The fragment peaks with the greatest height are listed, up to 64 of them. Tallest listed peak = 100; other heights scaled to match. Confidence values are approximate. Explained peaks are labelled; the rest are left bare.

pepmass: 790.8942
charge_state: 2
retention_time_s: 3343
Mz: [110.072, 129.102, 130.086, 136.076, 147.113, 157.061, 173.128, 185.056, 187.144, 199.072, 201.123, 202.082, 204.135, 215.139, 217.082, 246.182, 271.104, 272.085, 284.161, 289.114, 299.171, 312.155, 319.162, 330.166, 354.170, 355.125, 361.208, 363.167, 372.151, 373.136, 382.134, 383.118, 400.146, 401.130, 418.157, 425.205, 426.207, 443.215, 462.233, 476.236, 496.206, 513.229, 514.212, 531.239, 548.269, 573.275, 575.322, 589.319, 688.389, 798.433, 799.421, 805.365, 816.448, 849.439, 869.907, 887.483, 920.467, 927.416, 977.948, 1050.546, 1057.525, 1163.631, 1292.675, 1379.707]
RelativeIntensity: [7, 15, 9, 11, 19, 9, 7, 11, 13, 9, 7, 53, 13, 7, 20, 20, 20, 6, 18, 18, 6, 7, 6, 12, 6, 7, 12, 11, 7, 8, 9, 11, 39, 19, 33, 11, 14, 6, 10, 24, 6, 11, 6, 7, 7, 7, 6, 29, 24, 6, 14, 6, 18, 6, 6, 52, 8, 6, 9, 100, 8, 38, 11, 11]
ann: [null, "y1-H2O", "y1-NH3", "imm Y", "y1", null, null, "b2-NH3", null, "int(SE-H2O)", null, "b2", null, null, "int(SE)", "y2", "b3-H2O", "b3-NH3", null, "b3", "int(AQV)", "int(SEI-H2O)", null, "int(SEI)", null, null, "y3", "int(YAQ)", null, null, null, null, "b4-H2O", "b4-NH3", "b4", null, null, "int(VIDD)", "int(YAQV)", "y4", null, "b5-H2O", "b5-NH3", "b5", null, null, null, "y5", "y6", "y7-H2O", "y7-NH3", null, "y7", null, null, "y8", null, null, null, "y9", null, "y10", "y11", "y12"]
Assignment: SNSEIYAQVIDDVK
Est. probability: 99%
Also possible: none found
Calculated mass: 1579.7730 Da; Precursor error: +0.6 ppm; Share of listed intensity explained: 76%; Neutral mass: 1579.774 Da

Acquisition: The sample was prepared from Maribacter sp. MAR_2009_72. Conditions of this sample: strain: MAR_2009_72 (DSM 29384); material: cells; medium: HaHa_100V with 0.3 g/L casamino acids; treatment: galactose; dose: 2 g/L; time: harvest at OD600 0.25. Proteins were subjected to digestion with trypsin. Acquired on Q Exactive HF with HCD.